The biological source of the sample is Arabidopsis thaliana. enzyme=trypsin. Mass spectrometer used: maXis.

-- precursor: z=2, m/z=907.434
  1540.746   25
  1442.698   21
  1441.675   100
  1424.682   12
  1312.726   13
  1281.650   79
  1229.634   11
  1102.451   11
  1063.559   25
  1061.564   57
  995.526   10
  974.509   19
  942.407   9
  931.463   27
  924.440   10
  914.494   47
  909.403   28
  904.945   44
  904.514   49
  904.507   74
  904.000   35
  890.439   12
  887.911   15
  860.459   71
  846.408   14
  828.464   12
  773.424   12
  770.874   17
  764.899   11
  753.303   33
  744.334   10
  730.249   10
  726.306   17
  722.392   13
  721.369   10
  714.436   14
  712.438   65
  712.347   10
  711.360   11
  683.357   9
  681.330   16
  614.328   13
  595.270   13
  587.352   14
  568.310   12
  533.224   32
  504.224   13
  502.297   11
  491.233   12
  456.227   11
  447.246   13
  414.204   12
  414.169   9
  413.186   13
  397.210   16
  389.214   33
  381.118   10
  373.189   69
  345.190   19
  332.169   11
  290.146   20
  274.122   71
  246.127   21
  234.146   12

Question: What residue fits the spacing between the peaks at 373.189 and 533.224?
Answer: Gap 160.035: cysteine (C) with carbamidomethylation, residue mass 160.031.

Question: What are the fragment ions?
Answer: 290.146: y2 +DR, 389.214: y3 +V, 502.297: y4 +I, 712.438: y6 +PI, 914.494: y8 +SD, 1061.564: y9 +F, 1281.650: y11 +GY, 1441.675: y12 +C(cam), 1540.746: y13 +V, 770.874: y13²⁺, 274.122: b2 +C(cam)L, 373.189: b3 +V, 533.224: b4 +C(cam), 753.303: b6 +GY, 246.127: a2

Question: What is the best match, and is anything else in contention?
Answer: C(cam)LVC(cam)GYFSDPIIVDR (99%)

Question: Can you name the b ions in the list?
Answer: b2, b3, b4 and b6.

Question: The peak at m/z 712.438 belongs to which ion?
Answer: mz=712.438; ion=y6; description=the last 6 residues (PIIVDR), charge 1+

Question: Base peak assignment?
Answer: m/z 1441.675 is labelled y12, which refers to the last 12 residues (CGYFSDPIIVDR), charge 1+.